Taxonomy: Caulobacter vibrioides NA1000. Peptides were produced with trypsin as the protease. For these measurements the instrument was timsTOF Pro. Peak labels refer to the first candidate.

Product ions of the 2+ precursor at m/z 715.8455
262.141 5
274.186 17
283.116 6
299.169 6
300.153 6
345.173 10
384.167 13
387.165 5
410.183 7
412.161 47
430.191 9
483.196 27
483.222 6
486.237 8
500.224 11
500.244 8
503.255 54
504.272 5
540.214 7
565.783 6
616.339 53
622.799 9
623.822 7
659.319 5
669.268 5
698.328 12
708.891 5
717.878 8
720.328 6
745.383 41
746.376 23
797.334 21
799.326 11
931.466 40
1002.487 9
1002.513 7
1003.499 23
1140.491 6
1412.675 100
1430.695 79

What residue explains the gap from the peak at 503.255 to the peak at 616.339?
Between the peaks lies a gap of 113.084, matching leucine or isoleucine (L/I), for which the residue mass is 113.084.

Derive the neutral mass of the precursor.
Result 1429.676 Da; calc: (m/z − 1.00728) × 2.

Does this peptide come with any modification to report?
The answer is no.

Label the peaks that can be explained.
y2 at 274.186, y5 at 503.255, y6 at 616.339, y7 at 745.383, y8 at 931.466, y9 at 1002.513, b5 at 500.224, y5-NH3 at 486.237, b4-NH3 at 412.161, b5-NH3 at 483.196, b6-NH3 at 669.268, b7-H2O at 797.334, internal ELG at 300.153, internal AWE at 387.165

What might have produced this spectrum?
QGGWAWELGGDVR
Reliability: 99%

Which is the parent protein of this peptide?
Iron-regulated outer membrane virulence protein (CCNA_01196, A0A0H3C8V7), residues 303 to 315.

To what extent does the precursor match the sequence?
Calculated m/z 715.8442 implies an error of +1.8 ppm.

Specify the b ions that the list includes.
b5.

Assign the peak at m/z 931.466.
It is y8 at m/z 931.466: the last 8 residues (WELGGDVR), charge 1+.